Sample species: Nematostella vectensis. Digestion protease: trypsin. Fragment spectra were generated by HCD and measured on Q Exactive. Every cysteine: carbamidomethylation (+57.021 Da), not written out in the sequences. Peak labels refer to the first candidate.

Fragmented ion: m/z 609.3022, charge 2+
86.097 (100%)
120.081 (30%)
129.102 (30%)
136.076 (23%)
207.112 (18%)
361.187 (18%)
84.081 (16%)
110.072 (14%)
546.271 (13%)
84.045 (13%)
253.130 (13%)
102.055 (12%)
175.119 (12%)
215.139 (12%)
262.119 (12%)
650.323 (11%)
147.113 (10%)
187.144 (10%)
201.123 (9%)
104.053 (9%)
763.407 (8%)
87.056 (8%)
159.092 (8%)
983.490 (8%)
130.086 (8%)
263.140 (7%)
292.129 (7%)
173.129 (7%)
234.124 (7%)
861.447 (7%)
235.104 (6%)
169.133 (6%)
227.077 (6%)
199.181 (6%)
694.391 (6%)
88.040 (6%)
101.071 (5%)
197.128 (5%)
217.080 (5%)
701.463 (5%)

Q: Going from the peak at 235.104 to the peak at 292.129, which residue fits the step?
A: gap=57.025; residue=glycine (G); residue mass=57.021

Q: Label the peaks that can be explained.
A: y1 at 175.119 | y5 at 650.323 | y6 at 763.407 | y8 at 983.490 | b2 at 235.104 | b3 at 292.129 | a2 at 207.112 | imm. E-H2O at 84.045 | imm. L/I at 86.097 | imm. Q at 101.071 | imm. E at 102.055 | imm. F at 120.081 | imm. Y at 136.076

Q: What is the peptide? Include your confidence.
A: SFGYIFAQER
Assignment confidence: very strong

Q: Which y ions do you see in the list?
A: y1, y5, y6 and y8.